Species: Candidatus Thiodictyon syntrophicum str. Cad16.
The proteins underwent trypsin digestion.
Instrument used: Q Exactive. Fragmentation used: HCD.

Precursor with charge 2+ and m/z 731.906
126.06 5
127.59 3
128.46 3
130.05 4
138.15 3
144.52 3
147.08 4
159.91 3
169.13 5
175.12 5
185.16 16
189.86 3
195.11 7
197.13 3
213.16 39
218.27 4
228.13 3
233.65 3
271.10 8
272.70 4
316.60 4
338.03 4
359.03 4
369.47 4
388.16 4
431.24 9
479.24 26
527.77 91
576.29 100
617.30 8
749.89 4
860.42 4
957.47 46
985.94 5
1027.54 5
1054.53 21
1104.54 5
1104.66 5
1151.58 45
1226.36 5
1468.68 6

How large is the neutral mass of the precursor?
Mass (neutral) 1461.797 Da, computed as (m/z − 1.00728) × 2.

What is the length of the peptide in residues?
Peptide length = 15 residues.

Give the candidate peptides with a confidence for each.
VIVPPPGSVADANAR
Estimated confidence: very strong

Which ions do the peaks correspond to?
576.29 is y12(2+), 527.77 is y11(2+), 957.47 is y10, 1151.58 is y12, 213.16 is b2, 479.24 is y10(2+), 1054.53 is y11, 185.16 is a2, 431.24 is y4, 617.30 is y6, 195.11 is int(PP), 169.13 is int(VP-CO), 175.12 is y1, 860.42 is y9, 197.13 is int(VP)

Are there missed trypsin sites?
No.

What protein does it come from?
Peroxiredoxin (THSYN_19150, A0A2K8UB96), residues 185 to 199.